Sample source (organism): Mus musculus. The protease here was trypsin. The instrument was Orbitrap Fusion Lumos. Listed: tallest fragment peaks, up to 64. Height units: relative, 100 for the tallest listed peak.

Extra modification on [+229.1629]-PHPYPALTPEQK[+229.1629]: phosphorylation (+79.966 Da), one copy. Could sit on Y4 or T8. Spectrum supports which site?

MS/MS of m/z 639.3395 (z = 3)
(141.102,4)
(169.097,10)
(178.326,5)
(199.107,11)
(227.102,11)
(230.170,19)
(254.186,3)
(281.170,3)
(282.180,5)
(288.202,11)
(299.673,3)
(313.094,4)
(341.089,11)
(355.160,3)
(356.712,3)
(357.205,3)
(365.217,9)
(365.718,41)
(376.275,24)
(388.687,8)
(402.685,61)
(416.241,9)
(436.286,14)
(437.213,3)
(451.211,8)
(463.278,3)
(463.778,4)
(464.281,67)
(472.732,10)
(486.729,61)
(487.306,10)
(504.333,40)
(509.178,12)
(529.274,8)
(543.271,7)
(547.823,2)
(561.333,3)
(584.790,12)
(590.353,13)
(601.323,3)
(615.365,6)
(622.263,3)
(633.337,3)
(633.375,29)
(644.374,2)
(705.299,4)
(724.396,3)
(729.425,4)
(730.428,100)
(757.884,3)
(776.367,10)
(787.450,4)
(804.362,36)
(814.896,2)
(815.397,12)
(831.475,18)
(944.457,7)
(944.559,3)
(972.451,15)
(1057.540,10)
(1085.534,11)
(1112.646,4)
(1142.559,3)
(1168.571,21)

The ion evidence from b4²⁺ at 402.685, b6²⁺ at 486.729 and b4 at 804.362 matches a modified Y4 and not a modification on T8. Answer: Y4 ([+229.1629]-PHPY[+79.9663]PALTPEQK[+229.1629]).

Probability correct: 99%
Peaks accounted for:
| m/z | ion |
|---|---|
| 376.28 | y1 |
| 504.33 | y2 |
| 633.38 | y3 |
| 730.43 | y4 |
| 365.72 | y4²⁺ |
| 831.48 | y5 |
| 416.24 | y5²⁺ |
| 944.56 | y6 |
| 1112.65 | y8 |
| 464.28 | b2 |
| 561.33 | b3 |
| 281.17 | b3²⁺ |
| 804.36 | b4 |
| 402.69 | b4²⁺ |
| 451.21 | b5²⁺ |
| 972.45 | b6 |
| 486.73 | b6²⁺ |
| 1085.53 | b7 |
| 543.27 | b7²⁺ |
| 487.31 | y2-NH3 |
| 615.37 | y3-H2O |
| 356.71 | y4-H2O²⁺ |
| 357.21 | y4-NH3²⁺ |
| 463.78 | y6-H2O²⁺ |
| 547.82 | y8-H2O²⁺ |
| 1168.57 | b8-H2O |
| 584.79 | b8-H2O²⁺ |
| 436.29 | a2 |
| 776.37 | a4 |
| 944.46 | a6 |
| 1057.54 | a7 |
| 633.34 | parent-H2O³⁺ |
| 141.10 | internal-PA-CO |
| 169.10 | internal-PA |
| 199.11 | internal-TP |
| 227.10 | internal-PE |
| 282.18 | internal-PAL |
| 313.09 | internal-PY[+79.9663]-CO |
| 341.09 | internal-PY[+79.9663] |
| 355.16 | internal-PEQ |
| 509.18 | internal-PY[+79.9663]PA |
| 622.26 | internal-PY[+79.9663]PAL |
| 230.17 | tag ion |